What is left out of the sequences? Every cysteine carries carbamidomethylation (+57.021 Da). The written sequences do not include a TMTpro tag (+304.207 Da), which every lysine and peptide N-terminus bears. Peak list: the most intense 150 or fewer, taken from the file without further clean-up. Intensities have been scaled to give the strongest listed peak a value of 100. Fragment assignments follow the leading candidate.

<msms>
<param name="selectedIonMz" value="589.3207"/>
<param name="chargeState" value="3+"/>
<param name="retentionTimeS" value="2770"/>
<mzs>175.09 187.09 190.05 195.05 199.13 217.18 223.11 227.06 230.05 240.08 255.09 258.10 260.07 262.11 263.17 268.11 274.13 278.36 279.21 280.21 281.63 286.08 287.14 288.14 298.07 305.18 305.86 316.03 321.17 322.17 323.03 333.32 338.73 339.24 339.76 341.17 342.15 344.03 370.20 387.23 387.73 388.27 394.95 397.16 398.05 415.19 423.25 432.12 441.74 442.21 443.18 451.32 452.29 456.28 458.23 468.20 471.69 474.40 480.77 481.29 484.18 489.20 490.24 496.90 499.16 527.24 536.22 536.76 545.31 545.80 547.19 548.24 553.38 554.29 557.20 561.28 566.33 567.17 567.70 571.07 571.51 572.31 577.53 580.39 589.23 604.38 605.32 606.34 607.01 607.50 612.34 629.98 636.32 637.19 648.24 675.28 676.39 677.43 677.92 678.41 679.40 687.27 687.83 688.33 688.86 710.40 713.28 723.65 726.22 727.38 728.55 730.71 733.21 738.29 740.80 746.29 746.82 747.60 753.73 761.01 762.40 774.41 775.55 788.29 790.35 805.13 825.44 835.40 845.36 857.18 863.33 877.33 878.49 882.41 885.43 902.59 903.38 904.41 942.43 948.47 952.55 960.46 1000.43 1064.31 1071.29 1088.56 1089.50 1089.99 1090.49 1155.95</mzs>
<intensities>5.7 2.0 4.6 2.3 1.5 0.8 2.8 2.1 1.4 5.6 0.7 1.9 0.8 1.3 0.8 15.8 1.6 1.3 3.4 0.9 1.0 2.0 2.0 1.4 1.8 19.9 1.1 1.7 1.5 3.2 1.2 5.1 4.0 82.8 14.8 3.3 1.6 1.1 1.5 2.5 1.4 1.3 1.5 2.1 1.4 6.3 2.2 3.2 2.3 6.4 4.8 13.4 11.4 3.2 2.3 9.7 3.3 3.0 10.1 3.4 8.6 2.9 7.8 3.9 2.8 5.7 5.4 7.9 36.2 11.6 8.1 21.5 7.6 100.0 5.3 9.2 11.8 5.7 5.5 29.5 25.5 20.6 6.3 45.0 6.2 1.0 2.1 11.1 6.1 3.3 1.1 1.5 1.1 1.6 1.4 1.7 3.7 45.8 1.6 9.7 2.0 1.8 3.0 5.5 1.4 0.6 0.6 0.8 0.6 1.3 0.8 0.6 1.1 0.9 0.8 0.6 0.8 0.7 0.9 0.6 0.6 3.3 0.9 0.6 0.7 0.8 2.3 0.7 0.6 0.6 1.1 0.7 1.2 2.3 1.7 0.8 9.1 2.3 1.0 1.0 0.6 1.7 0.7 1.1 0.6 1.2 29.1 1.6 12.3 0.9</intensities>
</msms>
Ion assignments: y1 451.32, y2 580.39, y3 677.43, y3²⁺ 339.24, y6²⁺ 496.90, b3 606.34, b5 774.41, b6 903.38, b7²⁺ 480.77, b8 1089.50, b8²⁺ 545.31, b5 iso1 775.55, b6 iso1 904.41
Candidates:
#1 EATPAEGEPEK	firm, 99%
Chemical formula: C64[13C]14H126N14[15N]4O27 | Theoretical neutral mass: 1764.9391 Da | Precursor mass error: +0.7 ppm | Share of listed intensity explained: 32% | Bond coverage: 7 of 10 | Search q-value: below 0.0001 | From protein: K(+)-insensitive pyrophosphate-energized proton pump (hppA, A0A291QC56) | Protein positions: 142-152 | Measured neutral mass: 1764.940 Da | Residues whose order the peaks leave open: E1-T3, P4-A5

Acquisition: Species sampled: Streptomyces formicae. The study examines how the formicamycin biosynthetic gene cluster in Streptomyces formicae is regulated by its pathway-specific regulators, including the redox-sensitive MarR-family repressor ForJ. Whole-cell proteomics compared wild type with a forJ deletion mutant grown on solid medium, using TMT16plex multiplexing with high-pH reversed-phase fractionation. Conditions of this sample: material: whole-cell biomass; medium: SFM agar; time: 5 days growth. Peptides were generated by digestion with trypsin. MS2 spectra: CID, acquired on Orbitrap Eclipse. Fragment masses are of low resolution, good to about 0.5 m/z.